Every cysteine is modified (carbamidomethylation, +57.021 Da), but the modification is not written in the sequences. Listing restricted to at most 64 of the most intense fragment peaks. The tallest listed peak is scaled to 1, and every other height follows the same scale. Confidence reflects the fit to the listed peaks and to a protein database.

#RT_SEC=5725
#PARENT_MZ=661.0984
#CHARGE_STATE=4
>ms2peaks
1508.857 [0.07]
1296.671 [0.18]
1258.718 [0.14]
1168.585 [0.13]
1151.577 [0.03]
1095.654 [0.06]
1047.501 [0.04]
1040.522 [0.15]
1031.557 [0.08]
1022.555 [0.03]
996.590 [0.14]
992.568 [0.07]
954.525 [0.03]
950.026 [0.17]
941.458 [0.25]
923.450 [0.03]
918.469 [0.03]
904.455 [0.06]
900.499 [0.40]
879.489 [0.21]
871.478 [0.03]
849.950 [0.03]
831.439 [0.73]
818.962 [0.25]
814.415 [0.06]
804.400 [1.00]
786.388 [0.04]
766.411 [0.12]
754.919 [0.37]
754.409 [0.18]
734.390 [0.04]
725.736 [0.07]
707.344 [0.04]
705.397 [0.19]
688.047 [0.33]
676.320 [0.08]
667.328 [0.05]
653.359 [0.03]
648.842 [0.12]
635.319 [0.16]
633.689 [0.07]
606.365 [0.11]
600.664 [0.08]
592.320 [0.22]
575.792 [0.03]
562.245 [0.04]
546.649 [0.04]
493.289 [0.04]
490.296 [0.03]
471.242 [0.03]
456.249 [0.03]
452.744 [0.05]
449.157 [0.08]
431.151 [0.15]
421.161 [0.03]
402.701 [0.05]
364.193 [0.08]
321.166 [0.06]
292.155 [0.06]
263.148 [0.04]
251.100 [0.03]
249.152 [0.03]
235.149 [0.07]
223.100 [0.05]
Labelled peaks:
m/z 251.100: internal SY
m/z 402.701: y8++
m/z 449.157: b4-H2O+
m/z 471.242: y9++
m/z 490.296: internal VYKV
m/z 562.245: b5-H2O+
m/z 575.792: y11-H2O++
m/z 592.320: y6+
m/z 600.664: y16+++
m/z 633.689: y17+++
m/z 648.842: y12++
m/z 688.047: y18+++
m/z 707.344: y7+
m/z 725.736: y19+++
m/z 754.919: y14++
m/z 786.388: y8-H2O+
m/z 804.400: y8+
m/z 818.962: y15++
m/z 900.499: y16++
m/z 923.450: y9-H2O+
m/z 941.458: y9+
m/z 950.026: y17++
m/z 1022.555: y18-H2O++
m/z 1031.557: y18++
m/z 1040.522: y10+
m/z 1151.577: y11-NH3+
m/z 1168.585: y11+
m/z 1296.671: y12+
Proposed peptides: {"ESYSIYVYKVLKQVHPDTGISSK": 0.99}
Modifications: none; Share of listed intensity explained: 56%; Bonds covered: 13 of 22

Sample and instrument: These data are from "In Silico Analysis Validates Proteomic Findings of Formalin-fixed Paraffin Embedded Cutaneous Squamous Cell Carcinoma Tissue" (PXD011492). Sample origin: Homo sapiens. The sample: material: skin tissue, formalin-fixed paraffin-embedded, laser-capture microdissected; clinical group: cutaneous squamous cell carcinoma tumor. Cleaved with trypsin. Acquired on LTQ Orbitrap.